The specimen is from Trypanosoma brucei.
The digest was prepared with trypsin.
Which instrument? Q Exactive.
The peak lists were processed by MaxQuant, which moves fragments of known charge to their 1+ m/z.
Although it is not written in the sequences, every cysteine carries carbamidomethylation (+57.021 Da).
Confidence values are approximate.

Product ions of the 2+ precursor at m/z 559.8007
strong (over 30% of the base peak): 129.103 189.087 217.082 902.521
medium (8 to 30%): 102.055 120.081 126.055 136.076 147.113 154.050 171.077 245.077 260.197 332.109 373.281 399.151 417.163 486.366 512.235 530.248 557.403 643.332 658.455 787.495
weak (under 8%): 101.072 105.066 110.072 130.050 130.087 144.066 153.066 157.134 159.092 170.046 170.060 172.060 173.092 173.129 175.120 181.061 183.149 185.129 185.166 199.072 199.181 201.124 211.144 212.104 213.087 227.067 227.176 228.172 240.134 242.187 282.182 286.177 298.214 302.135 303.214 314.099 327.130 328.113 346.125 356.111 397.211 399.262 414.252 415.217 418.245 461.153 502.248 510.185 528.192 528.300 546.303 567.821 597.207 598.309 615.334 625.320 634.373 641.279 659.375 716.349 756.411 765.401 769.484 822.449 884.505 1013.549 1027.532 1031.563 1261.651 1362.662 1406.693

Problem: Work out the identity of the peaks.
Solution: 147.113 is y1 +K | 260.197 is y2 +L | 373.281 is y3 +I | 486.366 is y4 +L | 557.403 is y5 +A | 658.455 is y6 +T | 787.495 is y7 +E | 902.521 is y8 +D | 1031.563 is y9 +E | 217.082 is b2 +SE | 332.109 is b3 +D | 461.153 is b4 +E | 129.103 is y1-H2O | 130.087 is y1-NH3 | 242.187 is y2-H2O | 769.484 is y7-H2O | 884.505 is y8-H2O | 1013.549 is y9-H2O | 199.072 is b2-H2O | 314.099 is b3-H2O | 189.087 is a2 | 157.134 is int(AL-CO) | 173.092 is int(TA) | 185.129 is int(AL) | 199.181 is int(LI-CO) | 227.067 is int(ED-H2O) | 227.176 is int(LI) | 245.077 is int(ED) | 286.177 is int(TAL) | 298.214 is int(ALI) | 302.135 is int(ETA) | 328.113 is int(DET-H2O) | 346.125 is int(DET) | 399.262 is int(TALI) | 415.217 is int(ETAL) | 417.163 is int(DETA) | 102.055 is imm E

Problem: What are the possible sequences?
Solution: SEDETALILK
Conf.: 0.99

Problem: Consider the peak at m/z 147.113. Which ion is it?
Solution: The identity of the m/z 147.113 peak is y1: the last residue (K), charge 1+.

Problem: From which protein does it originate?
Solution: Protein kinase A regulatory subunit (Tb11.02.2210, Q385V6), residues 227 to 236.

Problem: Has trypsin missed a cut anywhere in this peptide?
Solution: No.

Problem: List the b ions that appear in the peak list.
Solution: b2, b3 and b4.